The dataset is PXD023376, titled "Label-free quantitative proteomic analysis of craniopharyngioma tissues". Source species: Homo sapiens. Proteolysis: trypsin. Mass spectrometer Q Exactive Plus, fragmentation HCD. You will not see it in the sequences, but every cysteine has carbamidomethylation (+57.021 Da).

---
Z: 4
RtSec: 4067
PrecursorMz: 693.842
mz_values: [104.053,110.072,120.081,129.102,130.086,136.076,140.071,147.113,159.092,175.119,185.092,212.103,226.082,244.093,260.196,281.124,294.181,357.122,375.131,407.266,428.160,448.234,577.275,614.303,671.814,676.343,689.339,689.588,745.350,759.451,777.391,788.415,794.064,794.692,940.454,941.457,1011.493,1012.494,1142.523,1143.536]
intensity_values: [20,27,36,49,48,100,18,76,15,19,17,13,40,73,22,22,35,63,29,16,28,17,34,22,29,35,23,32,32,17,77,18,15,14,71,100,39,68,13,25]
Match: TGQIFKQ[+0.9840]TYSKFDTNSHNDDALLK
Assignment confidence: 35%
Also possible: TGQ[+0.9840]IFKQTYSKFDTNSHNDDALLK (30%); TGQIFKQTYSKFDTNSHNDDALLK selected as M+1 (25%)
From protein: Somatotropin (GH1, P01241)
Organism: Homo sapiens
Ions assigned (top candidate):
110.07,imm. H
120.08,imm. F
129.10,y1-H2O
130.09,y1-NH3
136.08,imm. Y
147.11,y1
260.20,y2
614.30,y11 2+
671.81,y12 2+
689.34,parent-H2O 4+
689.59,parent-NH3 4+
745.35,y13 2+
788.42,y7